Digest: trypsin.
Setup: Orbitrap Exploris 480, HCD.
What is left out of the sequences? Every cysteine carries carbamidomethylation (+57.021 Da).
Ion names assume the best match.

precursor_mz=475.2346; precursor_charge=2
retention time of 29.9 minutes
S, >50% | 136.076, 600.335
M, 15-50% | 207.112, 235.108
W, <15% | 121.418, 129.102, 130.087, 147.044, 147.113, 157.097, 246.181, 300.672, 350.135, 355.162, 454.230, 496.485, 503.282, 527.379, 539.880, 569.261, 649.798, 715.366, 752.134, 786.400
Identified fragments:
* 147.113 = y1 +K
* 246.181 = y2 +V
* 503.282 = y5 +GAE
* 600.335 = y6 +P
* 300.672 = y6^2
* 715.366 = y7 +D
* 786.400 = y8 +A
* 235.108 = b2 +YA
* 350.135 = b3 +D
* 129.102 = y1-H2O
* 130.087 = y1-NH3
* 207.112 = a2
* 355.162 = int. PGAE
* 454.230 = int. PGAEV
* 136.076 = Y immonium
Best candidate: YADPGAEVK
Confidence in the match: confident
Modified residues: none
Molecular formula: C42H64N10O15
Theoretical neutral mass: 948.4553 Da
Explained intensity: 89%
Backbone bonds with an ion: 6 of 8
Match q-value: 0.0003
Neutral mass: 948.455 Da